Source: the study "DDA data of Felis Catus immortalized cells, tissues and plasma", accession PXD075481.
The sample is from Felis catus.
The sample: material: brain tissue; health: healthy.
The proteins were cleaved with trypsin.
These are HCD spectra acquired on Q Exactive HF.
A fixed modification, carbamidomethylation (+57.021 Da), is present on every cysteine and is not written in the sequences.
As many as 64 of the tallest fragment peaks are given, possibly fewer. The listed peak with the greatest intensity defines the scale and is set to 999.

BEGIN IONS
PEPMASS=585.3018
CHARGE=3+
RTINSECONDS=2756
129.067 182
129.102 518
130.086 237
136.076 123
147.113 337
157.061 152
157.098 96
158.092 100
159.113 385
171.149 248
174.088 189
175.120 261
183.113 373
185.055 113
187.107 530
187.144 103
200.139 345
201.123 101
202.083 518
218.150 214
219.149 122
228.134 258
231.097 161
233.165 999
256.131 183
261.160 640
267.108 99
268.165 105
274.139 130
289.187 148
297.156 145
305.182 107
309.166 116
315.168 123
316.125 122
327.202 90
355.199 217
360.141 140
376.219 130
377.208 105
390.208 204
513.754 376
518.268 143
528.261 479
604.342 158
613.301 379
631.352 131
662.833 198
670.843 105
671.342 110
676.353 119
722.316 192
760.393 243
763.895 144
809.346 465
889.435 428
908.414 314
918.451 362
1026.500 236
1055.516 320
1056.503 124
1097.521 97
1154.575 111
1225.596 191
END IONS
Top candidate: AGVSVSVVHGNLSEEAAK
ID confidence: firm
Modified residues: none
Theoretical neutral mass: 1752.9006 Da
Intensity explained: 29%
Protein: coproporphyrinogen oxidase (CPOX, A0ABI7XGG9)
Protein positions: 194-211
Annotation: 147.11: y1, 218.15: y2, 289.19: y3, 274.14: y5++, 918.45: y9, 1055.52: y10, 528.26: y10++, 1154.58: y11, 670.84: y13++, 763.90: y15++, 129.07: b2, 228.13: b3, 315.17: b4, 129.10: y1-H2O, 130.09: y1-NH3, 201.12: y2-NH3, 297.16: b4-H2O, 200.14: a3, 671.34: y13++ isotope